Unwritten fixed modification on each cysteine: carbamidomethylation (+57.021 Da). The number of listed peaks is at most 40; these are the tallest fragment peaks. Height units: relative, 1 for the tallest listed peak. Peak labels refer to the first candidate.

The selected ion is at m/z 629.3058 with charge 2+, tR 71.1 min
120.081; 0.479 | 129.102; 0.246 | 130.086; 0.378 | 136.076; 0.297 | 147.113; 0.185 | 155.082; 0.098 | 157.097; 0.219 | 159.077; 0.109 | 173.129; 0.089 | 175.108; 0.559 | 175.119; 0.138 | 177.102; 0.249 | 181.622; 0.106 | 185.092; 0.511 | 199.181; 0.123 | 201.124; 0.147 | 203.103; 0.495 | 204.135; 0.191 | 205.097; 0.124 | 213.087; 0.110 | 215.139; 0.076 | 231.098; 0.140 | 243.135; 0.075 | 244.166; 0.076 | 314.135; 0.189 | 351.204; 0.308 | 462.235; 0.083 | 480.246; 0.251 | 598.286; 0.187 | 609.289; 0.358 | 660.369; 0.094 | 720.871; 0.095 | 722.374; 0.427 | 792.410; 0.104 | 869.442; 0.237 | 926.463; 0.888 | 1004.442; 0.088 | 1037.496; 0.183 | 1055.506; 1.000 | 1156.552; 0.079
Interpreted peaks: y1 +K at 147.113, y2 +G at 204.135, y3 +F at 351.204, y4 +E at 480.246, y5 +E at 609.289, y6 +L at 722.374, y7 +F at 869.442, y8 +G at 926.463, y9 +E at 1055.506, y10 +T at 1156.552, b2 +TT at 203.103, y1-H2O at 129.102, y1-NH3 at 130.086, y4-H2O at 462.235, y9-H2O at 1037.496, b2-H2O at 185.092, b3-H2O at 314.135, a2 at 175.108, int GF-CO at 177.102, int GF at 205.097, int TE-H2O at 213.087, int LE-CO at 215.139, int TE at 231.098, int LE at 243.135, immonium F at 120.081
Assignment: TTEGFLEEFGK 0.99
Modified residues: none | Chemical formula: C57H84N12O20 | Error: +3.6 ppm | Precursor neutral mass: 1256.597 Da

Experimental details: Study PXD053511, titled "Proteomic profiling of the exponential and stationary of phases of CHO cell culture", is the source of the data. Sample origin: Cricetulus griseus. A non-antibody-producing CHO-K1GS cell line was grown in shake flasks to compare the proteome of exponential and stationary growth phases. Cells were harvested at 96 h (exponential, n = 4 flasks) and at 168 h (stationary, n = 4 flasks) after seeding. Sample details: strain: CHO-K1GS (non-antibody producing); material: cell pellet; medium: CD FortiCHO with 4 mM L-glutamine; treatment: cycloheximide before harvest; dose: 100 µg/ml for 5 min; time: 96 h (exponential phase). The sample was digested using trypsin. Setup: Orbitrap Eclipse, HCD.